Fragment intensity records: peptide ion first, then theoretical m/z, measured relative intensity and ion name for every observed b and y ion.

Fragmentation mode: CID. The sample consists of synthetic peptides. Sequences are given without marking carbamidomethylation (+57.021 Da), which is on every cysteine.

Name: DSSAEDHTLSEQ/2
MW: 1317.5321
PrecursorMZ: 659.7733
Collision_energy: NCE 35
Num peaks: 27
203.066 1 b2
276.119 6 y2
290.098 1 b3
361.135 3 b4
363.151 17 y3
415.188 1 y7++
422.159 1 b8++
476.235 3 y4
478.701 3 b9++
479.709 1 y8++
490.178 7 b5
515.228 2 y9++
522.217 9 b10++
558.744 16 y10++
586.739 66 b11++
602.260 8 y11++
605.205 3 b6
714.342 2 y6
742.264 4 b7
829.369 8 y7
843.312 5 b8
956.396 100 b9
958.411 11 y8
1029.448 5 y9
1043.428 44 b10
1116.480 3 y10
1172.470 69 b11

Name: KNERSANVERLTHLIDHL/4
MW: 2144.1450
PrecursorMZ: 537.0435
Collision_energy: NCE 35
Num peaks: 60
186.598 1 b3++
229.458 1 b6+++
243.145 1 b2
249.140 1 y4++
264.648 1 b4++
267.472 1 b7+++
269.161 4 y2
283.492 1 y7+++
300.495 1 b8+++
305.682 1 y5++
308.164 1 b5++
321.187 1 y8+++
343.509 1 b9+++
343.683 1 b6++
372.188 1 b3
373.221 1 y9+++
374.211 1 y6++
384.188 3 y3
395.543 1 b10+++
400.704 1 b7++
416.235 1 y10+++
433.237 1 b11+++
449.258 1 y11+++
450.238 1 b8++
481.277 2 y8++
487.272 2 y12+++
510.951 1 y13+++
512.606 3 b13+++
514.760 2 b9++
528.289 30 b4
539.962 1 y14+++
550.301 4 b14+++
559.327 1 y9++
610.356 6 y5
615.321 2 b5
623.849 5 y10++
626.338 14 b16+++
649.352 1 b11++
672.024 24 b17+++
673.024 100 y17+++
673.383 100 y11++
686.358 1 b6
699.876 1 b12++
730.404 3 y12++
747.415 2 y6
765.923 1 y13++
768.406 10 b13++
800.401 1 b7
809.439 1 y14++
824.948 3 b14++
848.462 1 y7
881.490 3 b15++
887.490 1 y15++
899.469 1 b8
939.003 7 b16++
961.547 1 y8
1009.032 1 y17++
1028.512 1 b9
1117.648 1 y9
1246.690 1 y10

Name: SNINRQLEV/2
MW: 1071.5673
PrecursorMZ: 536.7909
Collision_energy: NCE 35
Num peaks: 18
202.082 3 b2
247.129 5 y2
315.166 2 b3
357.188 2 b6++
360.213 3 y3
379.711 1 y6++
413.730 4 b7++
429.209 3 b4
436.253 4 y7++
478.251 100 b8++
493.275 5 y8++
585.310 2 b5
644.373 2 y5
713.369 7 b6
758.416 6 y6
826.453 29 b7
871.500 3 y7
955.496 4 b8

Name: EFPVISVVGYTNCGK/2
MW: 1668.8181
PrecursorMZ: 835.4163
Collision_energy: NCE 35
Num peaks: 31
277.118 2 b2
364.165 3 y3
374.171 2 b3
400.174 1 y7++
449.708 1 y8++
473.239 7 b4
478.208 14 y4
499.242 1 y9++
579.255 24 y5
586.324 17 b5
599.300 3 y11++
673.356 6 b6
697.361 89 y13++
742.319 41 y6
770.895 3 y14++
772.424 16 b7
799.340 100 y7
871.492 23 b8
898.409 66 y8
928.514 11 b9
997.477 13 y9
1084.509 60 y10
1091.577 11 b10
1192.625 6 b11
1197.593 21 y11
1296.662 1 y12
1306.668 1 b12
1393.714 8 y13
1466.698 2 b13
1523.720 2 b14
1540.783 1 y14

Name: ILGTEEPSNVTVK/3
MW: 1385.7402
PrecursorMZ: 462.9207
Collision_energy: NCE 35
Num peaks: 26
147.113 1 y1
223.652 1 y4++
227.175 7 b2
246.181 2 y2
280.674 1 y5++
284.197 1 b3
324.190 1 y6++
347.229 5 y3
372.716 100 y7++
385.245 2 b4
437.237 9 y8++
446.297 6 y4
501.759 1 y9++
514.287 5 b5
552.283 1 y10++
560.340 6 y5
580.793 4 y11++
637.335 2 y12++
643.330 23 b6
647.372 5 y6
740.383 1 b7
744.425 28 y7
827.415 1 b8
873.468 1 y8
941.457 1 b9
1040.526 1 b10

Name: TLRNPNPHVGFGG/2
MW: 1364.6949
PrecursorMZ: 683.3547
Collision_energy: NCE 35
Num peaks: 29
215.139 1 b2
280.129 4 y3
287.143 1 y6++
337.151 3 y4
348.693 2 b6++
371.240 6 b3
397.219 4 b7++
436.219 17 y5
441.217 1 y9++
465.749 56 b8++
485.283 13 b4
498.238 1 y10++
515.283 100 b9++
543.794 44 b10++
573.278 9 y6
576.289 10 y11++
582.336 4 b5
617.328 68 b11++
645.839 41 b12++
670.331 36 y7
696.379 59 b6
784.374 1 y8
793.432 8 b7
881.426 13 y9
930.490 51 b8
995.469 7 y10
1029.559 11 b9
1086.580 1 b10
1151.570 3 y11

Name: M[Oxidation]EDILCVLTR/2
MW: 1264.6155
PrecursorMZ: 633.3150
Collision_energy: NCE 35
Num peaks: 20
276.167 24 y2
277.085 17 b2
324.679 1 y5++
381.221 1 y6++
389.251 41 y3
392.112 33 b3
437.763 1 y7++
488.319 25 y4
505.196 40 b4
559.797 1 y9++
618.280 29 b5
648.350 81 y5
761.434 100 y6
778.311 9 b6
874.518 26 y7
877.379 19 b7
989.545 41 y8
990.463 38 b8
1091.511 5 b9
1118.587 4 y9

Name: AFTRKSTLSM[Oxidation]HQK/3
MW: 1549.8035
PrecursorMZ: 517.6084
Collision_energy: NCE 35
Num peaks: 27
206.619 1 y3++
219.113 3 b2
275.171 3 y2
302.682 1 b5++
323.652 1 y5++
346.198 3 b6++
380.195 3 y6++
412.230 1 y3
430.718 3 y7++
453.264 3 b8++
474.234 3 y8++
476.262 9 b4
496.780 100 b9++
538.282 1 y9++
559.266 1 y4
570.298 1 b10++
604.357 6 b5
638.827 24 b11++
646.298 15 y5
666.856 14 y11++
691.389 3 b6
702.856 17 b12++
740.390 6 y12++
759.382 2 y6
792.436 1 b7
860.429 3 y7
905.520 1 b8

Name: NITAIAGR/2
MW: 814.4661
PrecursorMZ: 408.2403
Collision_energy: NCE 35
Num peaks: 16
175.119 1 y1
208.634 1 y4++
228.134 35 b2
232.140 4 y2
294.677 1 y6++
303.178 5 y3
329.182 4 b3
351.219 1 y7++
400.219 4 b4
416.262 9 y4
487.299 13 y5
513.303 3 b5
584.340 3 b6
588.346 100 y6
641.362 1 b7
701.430 1 y7

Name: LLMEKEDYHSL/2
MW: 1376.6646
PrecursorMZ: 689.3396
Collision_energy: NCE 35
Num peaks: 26
219.134 3 y2
227.175 4 b2
308.180 1 b5++
356.193 4 y3
358.216 5 b3
382.167 2 y6++
430.215 5 b7++
446.214 16 y7++
487.258 13 b4
510.735 5 y8++
519.256 24 y4
576.255 39 y9++
580.276 25 b9++
615.353 18 b5
623.792 100 b10++
632.798 34 y10++
634.283 4 y5
744.396 2 b6
763.326 6 y6
859.423 28 b7
891.421 7 y7
1020.463 8 y8
1022.486 8 b8
1151.504 12 y9
1159.545 3 b9
1264.588 1 y10

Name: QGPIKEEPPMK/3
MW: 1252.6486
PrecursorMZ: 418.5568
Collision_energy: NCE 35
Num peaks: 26
147.113 3 y1
186.087 2 b2
188.107 1 y3++
236.633 17 y4++
278.153 1 y2
283.140 1 b3
301.154 1 y5++
327.184 2 b6++
365.676 5 y6++
375.206 8 y3
391.706 4 b7++
396.224 4 b4
429.723 100 y7++
440.232 1 b8++
472.259 40 y4
486.265 3 y8++
488.759 2 b9++
524.319 2 b5
534.792 24 y9++
554.279 8 b10++
563.302 9 y10++
601.301 4 y5
653.362 1 b6
730.344 4 y6
858.439 1 y7
971.523 1 y8

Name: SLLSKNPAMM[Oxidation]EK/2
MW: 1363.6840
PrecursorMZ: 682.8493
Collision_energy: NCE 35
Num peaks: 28
201.123 7 b2
276.155 8 y2
314.207 6 b3
322.192 1 b6++
361.664 2 y6++
401.239 16 b4
406.237 1 b8++
423.191 15 y3
482.733 6 y8++
526.249 33 y9++
529.334 11 b5
545.275 2 b10++
554.231 12 y4
582.791 74 y10++
609.797 6 b11++
625.268 19 y5
639.333 14 y11++
643.377 44 b6
722.321 83 y6
740.430 3 b7
811.467 7 b8
836.364 100 y7
942.508 13 b9
964.459 27 y8
1051.491 38 y9
1089.543 9 b10
1164.575 12 y10
1218.586 12 b11